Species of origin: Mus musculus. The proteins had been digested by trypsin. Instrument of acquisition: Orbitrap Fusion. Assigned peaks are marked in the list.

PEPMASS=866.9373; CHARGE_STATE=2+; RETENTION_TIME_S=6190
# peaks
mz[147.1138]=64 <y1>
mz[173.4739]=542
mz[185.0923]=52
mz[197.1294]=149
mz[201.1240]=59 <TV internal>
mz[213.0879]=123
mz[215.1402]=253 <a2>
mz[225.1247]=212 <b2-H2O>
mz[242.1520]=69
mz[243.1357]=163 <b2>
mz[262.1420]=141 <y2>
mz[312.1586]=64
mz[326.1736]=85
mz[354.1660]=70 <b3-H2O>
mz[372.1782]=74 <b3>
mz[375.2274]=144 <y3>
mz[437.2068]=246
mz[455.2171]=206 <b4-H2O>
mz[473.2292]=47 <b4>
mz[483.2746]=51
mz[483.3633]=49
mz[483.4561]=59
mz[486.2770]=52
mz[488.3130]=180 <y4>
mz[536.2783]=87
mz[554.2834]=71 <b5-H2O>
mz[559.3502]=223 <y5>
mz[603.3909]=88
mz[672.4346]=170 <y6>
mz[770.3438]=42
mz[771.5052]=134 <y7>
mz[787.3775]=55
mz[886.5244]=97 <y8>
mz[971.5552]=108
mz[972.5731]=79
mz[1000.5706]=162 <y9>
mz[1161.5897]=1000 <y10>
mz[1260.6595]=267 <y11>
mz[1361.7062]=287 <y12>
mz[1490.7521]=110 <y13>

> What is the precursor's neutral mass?
From (m/z − 1.00728) × 2 we get 1731.860 Da.

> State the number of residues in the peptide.
It contains 15 residues.

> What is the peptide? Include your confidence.
ELETVC(cm)NDVLALLDK, high